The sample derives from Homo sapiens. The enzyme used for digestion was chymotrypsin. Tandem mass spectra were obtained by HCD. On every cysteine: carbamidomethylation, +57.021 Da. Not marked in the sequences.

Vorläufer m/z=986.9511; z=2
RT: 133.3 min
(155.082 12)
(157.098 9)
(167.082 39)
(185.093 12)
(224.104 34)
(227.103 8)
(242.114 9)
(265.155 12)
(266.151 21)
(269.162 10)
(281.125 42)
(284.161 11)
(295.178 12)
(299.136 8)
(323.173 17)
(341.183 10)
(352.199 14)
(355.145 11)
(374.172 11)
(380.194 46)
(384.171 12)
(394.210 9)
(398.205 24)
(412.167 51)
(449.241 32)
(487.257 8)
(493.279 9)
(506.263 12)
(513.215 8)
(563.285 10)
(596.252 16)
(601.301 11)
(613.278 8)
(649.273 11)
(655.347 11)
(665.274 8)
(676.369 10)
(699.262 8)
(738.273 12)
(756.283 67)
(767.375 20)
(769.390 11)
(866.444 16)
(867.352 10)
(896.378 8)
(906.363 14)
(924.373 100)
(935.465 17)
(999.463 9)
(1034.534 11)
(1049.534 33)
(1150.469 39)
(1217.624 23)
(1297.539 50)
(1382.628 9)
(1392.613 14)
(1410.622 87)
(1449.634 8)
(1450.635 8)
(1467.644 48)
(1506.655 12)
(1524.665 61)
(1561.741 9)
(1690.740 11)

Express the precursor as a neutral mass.
In daltons, 1971.888, from (m/z − 1.00728) × 2.

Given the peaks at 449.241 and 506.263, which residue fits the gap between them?
The gap equals 57.022 and corresponds to glycine (G), which has a residue mass of 57.021.

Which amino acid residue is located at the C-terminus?
That is phenylalanine (F).

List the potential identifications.
GPPCPSCPAPEFLGGPSVF 0.98

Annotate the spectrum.
b2 155.082, PS-CO internal 157.098, PS-H2O internal 167.082, PS internal 185.093, GPS-H2O internal 224.104, PE internal 227.103, GPS internal 242.114, y2 265.155, PAP internal 266.151, PSV internal 284.161, GGPS internal 299.136, GPSV internal 341.183, PPC internal 355.145, PEF internal 374.172, a4 384.171, b4 412.167, y4 449.241, PEFL internal 487.257, y5 506.263, PSCPA internal 513.215, y6 563.285, b6 596.252, PEFLGG internal 601.301, PAPEFL internal 655.347, y7 676.369, PPCPSC internal 699.262, b7-H2O 738.273, b7 756.283, a9 896.378, b9-H2O 906.363, b9 924.373, y10 1049.534, b11 1150.469, y12 1217.624, b12 1297.539, a13 1382.628, b13-H2O 1392.613, b13 1410.622, b14-H2O 1449.634, b14-H2O 13C 1450.635, b14 1467.644, b15-H2O 1506.655, b15 1524.665, y15 1561.741, b17-H2O 1690.740

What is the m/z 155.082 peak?
The signal at m/z 155.082 corresponds to b2, namely the first 2 residues (GP), charge 1+.

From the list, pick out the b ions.
b2, b4, b6, b7, b9, b11, b12, b13, b14 and b15.

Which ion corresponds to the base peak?
m/z 924.373 = b9; the first 9 residues (GPPCPSCPA), charge 1+.

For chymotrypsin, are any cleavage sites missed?
2 in total, after F12 and L13.